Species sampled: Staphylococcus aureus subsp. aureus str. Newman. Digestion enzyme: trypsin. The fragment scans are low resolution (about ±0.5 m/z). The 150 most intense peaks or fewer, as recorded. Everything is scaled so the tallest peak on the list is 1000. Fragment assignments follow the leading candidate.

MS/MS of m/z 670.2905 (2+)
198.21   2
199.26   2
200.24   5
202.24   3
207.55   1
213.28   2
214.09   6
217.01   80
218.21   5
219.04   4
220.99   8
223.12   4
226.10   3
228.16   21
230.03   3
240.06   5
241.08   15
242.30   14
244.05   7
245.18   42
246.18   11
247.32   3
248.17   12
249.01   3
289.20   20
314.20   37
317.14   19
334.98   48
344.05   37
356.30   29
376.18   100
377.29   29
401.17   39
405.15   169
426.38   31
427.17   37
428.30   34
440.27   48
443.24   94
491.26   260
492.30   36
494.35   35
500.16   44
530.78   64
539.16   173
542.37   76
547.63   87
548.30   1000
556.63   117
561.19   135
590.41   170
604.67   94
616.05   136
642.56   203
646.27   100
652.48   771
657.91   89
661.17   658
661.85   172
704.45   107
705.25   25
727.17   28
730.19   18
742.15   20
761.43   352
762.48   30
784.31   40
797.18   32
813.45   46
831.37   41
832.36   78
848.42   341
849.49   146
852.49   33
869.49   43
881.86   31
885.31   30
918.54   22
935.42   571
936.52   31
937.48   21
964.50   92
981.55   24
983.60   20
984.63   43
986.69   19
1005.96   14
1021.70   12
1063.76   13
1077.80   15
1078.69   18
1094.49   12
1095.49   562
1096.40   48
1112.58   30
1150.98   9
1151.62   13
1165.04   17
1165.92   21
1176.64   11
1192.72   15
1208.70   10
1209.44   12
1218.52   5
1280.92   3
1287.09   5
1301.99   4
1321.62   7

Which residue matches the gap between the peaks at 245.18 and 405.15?
With a residue mass of 160.03, cysteine (C) with carbamidomethylation matches the gap of 159.97.

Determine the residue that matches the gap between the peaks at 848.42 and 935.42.
With a residue mass of 87.03, serine (S) matches the gap of 87.00.

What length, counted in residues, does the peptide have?
The peptide has 12 residues.

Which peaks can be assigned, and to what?
376.18 y3, 491.26 y4, 590.41 y5, 704.45 y6, 761.43 y7, 848.42 y8, 935.42 y9, 1095.49 y10, 548.30 y10++, 604.67 y11++, 245.18 b2, 405.15 b3, 964.50 b9, 539.16 y10-H2O++, 228.16 b2-NH3, 561.19 b5-H2O, 832.36 b8-NH3, 661.17 parent-H2O++, 705.25 y6 13C, 762.48 y7 13C, 1096.40 y10 13C

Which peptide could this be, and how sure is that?
MIC[+57.0215]SSGNVDSNR
Estimated probability: 0.99

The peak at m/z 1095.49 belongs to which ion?
Ion y10 is the peak at m/z 1095.49: the last 10 residues (CSSGNVDSNR), charge 1+.

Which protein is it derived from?
Replicative DNA helicase (dnaB, A0A0H3K9T5), residues 252 to 263.

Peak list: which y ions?
y3, y4, y5, y6, y7, y8, y9, y10 and y11.